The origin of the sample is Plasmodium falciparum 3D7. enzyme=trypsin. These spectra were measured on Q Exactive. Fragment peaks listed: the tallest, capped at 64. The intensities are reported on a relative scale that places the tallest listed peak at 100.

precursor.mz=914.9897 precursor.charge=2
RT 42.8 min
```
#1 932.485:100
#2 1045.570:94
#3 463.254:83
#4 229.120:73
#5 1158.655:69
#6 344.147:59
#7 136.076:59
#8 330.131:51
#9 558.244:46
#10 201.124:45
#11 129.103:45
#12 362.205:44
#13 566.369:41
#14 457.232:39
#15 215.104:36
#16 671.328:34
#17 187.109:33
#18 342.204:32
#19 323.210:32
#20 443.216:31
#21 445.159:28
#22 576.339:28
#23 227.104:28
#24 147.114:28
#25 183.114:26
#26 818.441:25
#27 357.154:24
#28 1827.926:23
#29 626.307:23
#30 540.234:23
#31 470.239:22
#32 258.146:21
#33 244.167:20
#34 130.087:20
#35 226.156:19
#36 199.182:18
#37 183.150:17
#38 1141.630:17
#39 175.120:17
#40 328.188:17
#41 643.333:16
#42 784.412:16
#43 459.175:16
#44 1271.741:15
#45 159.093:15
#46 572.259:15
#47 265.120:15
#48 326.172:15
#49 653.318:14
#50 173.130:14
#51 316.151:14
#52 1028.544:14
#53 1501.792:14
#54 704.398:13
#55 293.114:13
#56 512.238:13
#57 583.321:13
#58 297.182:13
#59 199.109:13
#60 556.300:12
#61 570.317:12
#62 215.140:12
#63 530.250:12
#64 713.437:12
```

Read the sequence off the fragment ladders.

The precursor at m/z 914.9897 with charge 2+ has a neutral mass of 1827.965 Da.

y ladder, read from the C-terminal end, beginning with water plus a proton (19.018):
y1 147.114: +128.096 = K
y3 362.205: +215.091 = a gap, perhaps N + T, or Q + S
y4 463.254: +101.049 = T
y5 576.339: +113.085 = L/I
y6 704.398: +128.059 = Q
y7 818.441: +114.043 = N
y8 932.485: +114.044 = N
y9 1045.570: +113.085 = L/I
y10 1158.655: +113.085 = L/I
y11 1271.741: +113.086 = L/I
y13 1501.792: +230.051 = possibly D + D
How far from the last y ion to MH+? 327.18 = an unresolved gap

b series | from N-terminus | start H+ (1.007):
b2 229.120: +228.113 = a gap, perhaps D + L/I, or E + V, or M + P
b3 328.188: +99.068 = V
b4 443.216: +115.028 = D
b5 558.244: +115.028 = D
b6 671.328: +113.084 = L/I
b7 784.412: +113.084 = L/I

Reading, N- to C-terminus: <gap 228.113>VDDLLLNNQLT<gap 215.091>K (unresolved stretches are given as masses). L is written for L/I.

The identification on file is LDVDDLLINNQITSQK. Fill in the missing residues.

LD accounts for the 228.113 gap (calc. 228.111).
SQ accounts for the 215.091 gap (calc. 215.091).
Peptide mass: 1827.958 Da (calculated).

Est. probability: 99%
Peaks accounted for:
m/z 147.114: y1
m/z 362.205: y3
m/z 463.254: y4
m/z 576.339: y5
m/z 704.398: y6
m/z 818.441: y7
m/z 932.485: y8
m/z 1045.570: y9
m/z 1158.655: y10
m/z 1271.741: y11
m/z 1501.792: y13
m/z 229.120: b2
m/z 328.188: b3
m/z 443.216: b4
m/z 558.244: b5
m/z 671.328: b6
m/z 784.412: b7
m/z 129.103: y1-H2O
m/z 130.087: y1-NH3
m/z 258.146: y2-NH3
m/z 1028.544: y9-NH3
m/z 1141.630: y10-NH3
m/z 540.234: b5-H2O
m/z 653.318: b6-H2O
m/z 201.124: a2
m/z 530.250: a5
m/z 643.333: a6
m/z 187.109: int. DV-CO
m/z 215.104: int. DV
m/z 215.140: int. IT
m/z 330.131: int. DVD
m/z 342.204: int. DLL
m/z 344.147: int. DDL
m/z 357.154: int. NNQ
m/z 445.159: int. DVDD
m/z 457.232: int. DDLL
m/z 470.239: int. INNQ